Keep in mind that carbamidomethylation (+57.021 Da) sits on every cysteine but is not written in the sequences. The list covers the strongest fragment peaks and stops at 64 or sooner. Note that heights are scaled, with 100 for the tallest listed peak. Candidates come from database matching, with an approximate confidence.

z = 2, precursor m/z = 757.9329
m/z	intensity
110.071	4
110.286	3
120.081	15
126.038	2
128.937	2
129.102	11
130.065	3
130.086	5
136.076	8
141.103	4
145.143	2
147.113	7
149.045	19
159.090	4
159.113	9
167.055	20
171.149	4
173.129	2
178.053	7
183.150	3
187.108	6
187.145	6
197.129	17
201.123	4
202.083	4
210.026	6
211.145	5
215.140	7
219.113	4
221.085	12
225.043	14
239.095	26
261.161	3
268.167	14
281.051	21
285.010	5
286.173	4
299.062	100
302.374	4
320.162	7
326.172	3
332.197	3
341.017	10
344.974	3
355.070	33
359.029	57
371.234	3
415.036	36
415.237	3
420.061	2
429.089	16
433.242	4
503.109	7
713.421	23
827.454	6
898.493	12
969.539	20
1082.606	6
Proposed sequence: LTAFLAANPEVQLK (confident)
Chemical formula: C70H115N17O20; Precursor error: +0.5 ppm; Share of listed intensity explained: 26%; Backbone bonds with an ion: 8 of 13; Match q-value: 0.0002; Precursor neutral mass: 1513.851 Da
Fragment matches: F immonium 120.081 | y1-H2O 129.102 | y1-NH3 130.086 | y1 147.113 | a2 187.145 | b2-H2O 197.129 | b2 215.140 | b3-H2O 268.167 | b3 286.173 | int PEV 326.172 | int AFL 332.197 | y3-NH3 371.234 | b4-H2O 415.237 | b4 433.242 | y6 713.421 | y7 827.454 | y8 898.493 | y9 969.539 | y10 1082.606

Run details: Cleavage enzyme: trypsin. Spectra were acquired on Orbitrap Fusion. Where isotope peaks gave a fragment's charge, it was converted to its singly charged m/z.